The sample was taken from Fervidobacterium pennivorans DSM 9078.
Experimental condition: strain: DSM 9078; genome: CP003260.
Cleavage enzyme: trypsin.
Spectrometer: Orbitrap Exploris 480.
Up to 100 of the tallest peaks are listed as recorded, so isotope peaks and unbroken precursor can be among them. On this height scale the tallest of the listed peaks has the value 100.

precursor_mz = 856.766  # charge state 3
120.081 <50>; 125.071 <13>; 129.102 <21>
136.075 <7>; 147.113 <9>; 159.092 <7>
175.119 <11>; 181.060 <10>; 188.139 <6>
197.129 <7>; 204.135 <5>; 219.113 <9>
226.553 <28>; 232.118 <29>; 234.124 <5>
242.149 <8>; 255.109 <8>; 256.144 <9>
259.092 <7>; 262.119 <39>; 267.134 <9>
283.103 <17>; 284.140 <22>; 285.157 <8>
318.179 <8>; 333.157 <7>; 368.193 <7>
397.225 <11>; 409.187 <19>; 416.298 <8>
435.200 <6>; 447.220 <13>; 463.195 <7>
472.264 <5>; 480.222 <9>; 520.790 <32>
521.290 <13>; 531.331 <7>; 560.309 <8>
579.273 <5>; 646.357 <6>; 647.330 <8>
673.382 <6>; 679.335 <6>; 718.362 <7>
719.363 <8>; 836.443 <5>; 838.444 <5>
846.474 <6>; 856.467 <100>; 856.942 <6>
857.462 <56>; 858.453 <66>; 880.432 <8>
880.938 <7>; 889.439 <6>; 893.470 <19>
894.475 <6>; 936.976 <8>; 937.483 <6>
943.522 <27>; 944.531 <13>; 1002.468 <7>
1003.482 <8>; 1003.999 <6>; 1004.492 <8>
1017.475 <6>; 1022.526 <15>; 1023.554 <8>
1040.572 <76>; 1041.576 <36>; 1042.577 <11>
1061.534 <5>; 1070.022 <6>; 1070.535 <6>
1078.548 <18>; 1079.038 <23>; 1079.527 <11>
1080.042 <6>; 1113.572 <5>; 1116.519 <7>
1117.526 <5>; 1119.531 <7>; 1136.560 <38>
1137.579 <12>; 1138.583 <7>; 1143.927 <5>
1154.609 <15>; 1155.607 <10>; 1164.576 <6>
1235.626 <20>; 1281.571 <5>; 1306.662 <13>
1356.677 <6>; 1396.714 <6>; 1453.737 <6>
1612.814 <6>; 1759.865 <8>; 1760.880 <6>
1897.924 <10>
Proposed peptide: GAIGNPWIFSENQNPPSIDDKLR (confident, 99%)
Elemental formula: C114H174N32O36
Calculated monoisotopic mass: 2567.2769 Da
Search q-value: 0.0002
Order taken from the database: G1-I3, G4-N5, P6-W7, S10-E11, N12-Q13, S17-I18, K21-L22
Interpreted peaks: y9 (1040.572); immonium F (120.081); y9 M+1 (1041.576); y9++ (520.790); y8 (943.522); y18++ (1078.548); y10 (1154.609); y8 M+1 (944.531); y9++ M+1 (521.290); y10-NH3 (1137.579); int PWI (397.225); y9 M+2 (1042.577); y1 (175.119); y10 M+1 (1155.607); int IGN (285.157); y9-NH3 (1023.554); y16++ (936.976); y15++ (880.432); b3 (242.149); y15 (1759.865); y3 (416.298); y4 (531.331); y10-NH3 M+1 (1138.583); y15++ M+1 (880.938); immonium W (159.092); y18-NH3++ (1070.022); y5 (646.357); y15 M+1 (1760.880); y12 (1396.714); y16++ M+1 (937.483); y7 (846.474); y14 (1612.814); y8++ (472.264)